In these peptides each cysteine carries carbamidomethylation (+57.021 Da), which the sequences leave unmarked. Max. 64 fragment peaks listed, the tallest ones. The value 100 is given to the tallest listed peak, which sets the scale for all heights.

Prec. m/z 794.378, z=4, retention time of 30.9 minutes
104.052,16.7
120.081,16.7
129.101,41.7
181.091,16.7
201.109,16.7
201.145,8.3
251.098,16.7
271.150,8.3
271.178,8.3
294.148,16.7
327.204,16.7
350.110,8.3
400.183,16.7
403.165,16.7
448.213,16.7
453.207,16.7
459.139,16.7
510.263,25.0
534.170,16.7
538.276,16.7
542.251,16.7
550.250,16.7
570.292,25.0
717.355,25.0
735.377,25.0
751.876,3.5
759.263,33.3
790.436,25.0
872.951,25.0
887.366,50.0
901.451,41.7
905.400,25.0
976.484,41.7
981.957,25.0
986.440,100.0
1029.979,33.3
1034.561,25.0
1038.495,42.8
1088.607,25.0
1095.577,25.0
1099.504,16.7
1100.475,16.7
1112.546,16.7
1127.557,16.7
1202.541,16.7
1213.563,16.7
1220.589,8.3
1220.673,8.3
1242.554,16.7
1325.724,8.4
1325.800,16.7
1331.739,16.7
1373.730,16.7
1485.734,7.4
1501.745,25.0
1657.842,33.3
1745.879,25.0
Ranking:
- YSDKFDMVLNCGSGVEGLNLDHYLNVSK [probable, 90%]
Modifications: only the fixed ones; Chemical formula: C138H212N36O46S2; Share of listed intensity explained: 40%; Observed mass: 3173.483 Da
Fragment assignments: 986.440 = b8, 887.366 = b7, 1038.495 = y19++, 129.101 = y1-H2O, 901.451 = y17++, 1029.979 = y19-NH3++, 1657.842 = y15, 872.951 = y16++, 1501.745 = y13, 104.052 = imm M, 120.081 = imm F, 251.098 = b2, 550.250 = b9++, 1099.504 = b9, 1213.563 = b10

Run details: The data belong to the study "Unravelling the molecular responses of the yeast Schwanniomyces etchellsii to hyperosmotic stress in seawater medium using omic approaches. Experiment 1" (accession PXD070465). Conditions of this sample: organism: Schwanniomyces etchellsii; strain: CECT 11406; material: yeast cells. The proteins were cleaved with trypsin. The data come from TripleTOF 6600+.